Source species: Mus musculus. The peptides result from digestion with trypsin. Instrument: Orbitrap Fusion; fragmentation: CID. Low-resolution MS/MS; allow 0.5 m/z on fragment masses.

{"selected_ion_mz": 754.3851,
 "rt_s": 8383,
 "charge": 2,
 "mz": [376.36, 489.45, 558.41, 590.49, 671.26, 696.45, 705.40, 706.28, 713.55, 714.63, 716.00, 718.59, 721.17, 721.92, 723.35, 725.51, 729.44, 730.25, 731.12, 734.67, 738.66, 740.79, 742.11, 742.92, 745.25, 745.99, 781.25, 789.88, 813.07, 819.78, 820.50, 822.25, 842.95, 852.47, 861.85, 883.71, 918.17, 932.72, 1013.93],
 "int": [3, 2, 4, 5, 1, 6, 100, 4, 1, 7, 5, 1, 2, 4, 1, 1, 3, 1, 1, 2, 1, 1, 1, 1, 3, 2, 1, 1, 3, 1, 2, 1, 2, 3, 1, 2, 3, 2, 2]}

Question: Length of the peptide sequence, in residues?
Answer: 8 residues.

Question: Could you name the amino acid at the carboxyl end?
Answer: K (lysine).

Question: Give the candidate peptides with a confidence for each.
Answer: (tmt)-QMS(ph)FDLTK(tmt) (very strong, 98%)

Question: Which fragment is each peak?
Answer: 376.36: y1, 590.49: y3, 852.47: y5, 558.41: b3-H3PO4, 820.50: b5-H3PO4

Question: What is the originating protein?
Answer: Kinase D-interacting substrate of 220 kDa (Kidins220, E9Q9B7), residues 916 to 923 (shared; other genes: 1).

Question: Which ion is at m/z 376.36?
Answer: The m/z 376.36 peak is y1, meaning the last residue (K), charge 1+.

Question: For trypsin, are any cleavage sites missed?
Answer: The peptide contains none.

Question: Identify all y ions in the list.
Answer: y1, y3 and y5.